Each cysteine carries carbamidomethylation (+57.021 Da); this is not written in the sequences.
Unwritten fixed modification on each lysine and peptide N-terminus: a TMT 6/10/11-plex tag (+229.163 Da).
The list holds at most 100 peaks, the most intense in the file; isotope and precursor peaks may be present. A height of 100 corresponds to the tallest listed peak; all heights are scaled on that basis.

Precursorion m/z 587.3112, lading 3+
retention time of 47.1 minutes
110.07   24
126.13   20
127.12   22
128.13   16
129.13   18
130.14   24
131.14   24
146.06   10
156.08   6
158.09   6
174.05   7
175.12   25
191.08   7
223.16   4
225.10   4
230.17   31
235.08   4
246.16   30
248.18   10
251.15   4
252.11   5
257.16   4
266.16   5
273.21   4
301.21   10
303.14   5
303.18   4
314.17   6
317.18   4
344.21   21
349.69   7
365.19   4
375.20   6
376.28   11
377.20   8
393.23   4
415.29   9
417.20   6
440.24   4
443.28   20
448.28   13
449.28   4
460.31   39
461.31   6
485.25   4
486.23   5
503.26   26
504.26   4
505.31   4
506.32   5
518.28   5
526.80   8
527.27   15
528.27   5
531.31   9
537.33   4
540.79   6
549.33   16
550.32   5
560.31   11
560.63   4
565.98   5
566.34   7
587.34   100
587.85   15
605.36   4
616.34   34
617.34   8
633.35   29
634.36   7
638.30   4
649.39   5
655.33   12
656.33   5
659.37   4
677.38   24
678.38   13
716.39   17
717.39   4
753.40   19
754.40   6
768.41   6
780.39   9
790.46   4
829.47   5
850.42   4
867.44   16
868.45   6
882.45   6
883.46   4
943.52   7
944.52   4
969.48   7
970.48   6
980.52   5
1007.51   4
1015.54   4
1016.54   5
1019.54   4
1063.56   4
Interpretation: NVW(kyn)M(ox)INHLQEAR
Estimated confidence: strong
Elemental formula: C73[13C]4H123N22[15N]O22S | Error: +4.5 ppm | Bonds covered: 11 of 11 | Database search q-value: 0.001 | Order not shown by the fragments: none
Fragment annotation: 110.07 = immonium H | 126.13 = tag reporter | 127.12 = tag reporter | 128.13 = tag reporter | 129.13 = tag reporter | 130.14 = tag reporter | 131.14 = tag reporter | 158.09 = y1-NH3 | 175.12 = y1 | 230.17 = intact tag | 246.16 = y2 | 344.21 = b1 | 365.19 = INH internal | 375.20 = y3 | 377.20 = y6++ | 415.29 = a2 | 443.28 = b2 | 485.25 = y4-H2O | 486.23 = y4-NH3 | 503.26 = y4 | 504.26 = y4 13C | 565.98 = precursor-CH4SO+++ | 605.36 = a3 | 616.34 = y5 | 617.34 = y5 13C | 633.35 = b3 | 634.36 = b3 13C | 716.39 = b4-CH4SO | 717.39 = b4-CH4SO 13C | 753.40 = y6 | 754.40 = y6 13C | 780.39 = b4 | 829.47 = b5-CH4SO | 850.42 = y7-NH3 | 867.44 = y7 | 868.45 = y7 13C | 943.52 = b6-CH4SO | 944.52 = b6-CH4SO 13C | 980.52 = y8 | 1007.51 = b6 | 1063.56 = y9-CH4SO

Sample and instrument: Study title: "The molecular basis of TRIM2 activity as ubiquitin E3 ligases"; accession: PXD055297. Species listed for the study: Homo sapiens and Mus musculus. Sample conditions: method: TMT isobaric labelling, high pH reversed-phase fractionation, nanoLC-MS/MS DDA; fraction: fraction 3. The proteins underwent trypsin digestion. The technique used to fragment the peptides was HCD.